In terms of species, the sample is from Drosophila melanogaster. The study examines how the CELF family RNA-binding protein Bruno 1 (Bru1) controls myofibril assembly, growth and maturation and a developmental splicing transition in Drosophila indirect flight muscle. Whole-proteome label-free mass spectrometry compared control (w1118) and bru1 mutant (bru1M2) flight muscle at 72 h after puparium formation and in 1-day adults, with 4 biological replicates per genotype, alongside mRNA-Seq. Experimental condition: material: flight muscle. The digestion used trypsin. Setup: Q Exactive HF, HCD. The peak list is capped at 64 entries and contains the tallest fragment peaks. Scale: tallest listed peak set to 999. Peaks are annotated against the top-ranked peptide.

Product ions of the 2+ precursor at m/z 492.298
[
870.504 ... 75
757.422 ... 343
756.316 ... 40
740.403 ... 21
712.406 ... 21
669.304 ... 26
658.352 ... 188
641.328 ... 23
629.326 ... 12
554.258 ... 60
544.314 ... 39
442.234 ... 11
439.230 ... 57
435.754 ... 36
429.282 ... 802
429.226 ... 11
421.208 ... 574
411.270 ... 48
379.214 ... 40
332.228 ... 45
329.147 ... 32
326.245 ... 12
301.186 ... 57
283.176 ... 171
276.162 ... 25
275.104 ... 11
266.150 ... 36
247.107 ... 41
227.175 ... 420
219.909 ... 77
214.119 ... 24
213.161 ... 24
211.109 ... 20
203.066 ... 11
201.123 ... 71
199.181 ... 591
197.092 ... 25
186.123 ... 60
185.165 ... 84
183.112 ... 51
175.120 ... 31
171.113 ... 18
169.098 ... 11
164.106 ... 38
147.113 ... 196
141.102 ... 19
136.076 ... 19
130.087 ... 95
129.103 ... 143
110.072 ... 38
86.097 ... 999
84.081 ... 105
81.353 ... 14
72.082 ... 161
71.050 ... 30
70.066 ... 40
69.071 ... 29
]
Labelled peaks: Imm-P 70.07; Imm-V 72.08; Imm-K-NH3 84.08; Imm-L/I 86.10; y1-H2O+ 129.10; y1-NH3+ 130.09; y1+ 147.11; internal-LV-CO 185.17; internal-VN-CO 186.12; a2+ 199.18; internal-LV 213.16; internal-VN 214.12; b2+ 227.18; internal-PK(+57.02) 283.18; b3+ 326.25; internal-VND 329.15; y2+ 332.23; y6++ 379.21; y3-H2O+ 411.27; y3+ 429.28; y7++ 435.75; y4+ 544.31; y5-NH3+ 641.33; y5+ 658.35; y6+ 757.42; y7+ 870.50
What it could be: {"ILVNDPK(+57.02)K": 0.90}
Chemical formula: C44H78N12O13
Calculated monoisotopic mass: 982.5811 Da
Matched intensity: 76%
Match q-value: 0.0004
Protein's organism: Drosophila melanogaster
Residues whose order the peaks leave open: none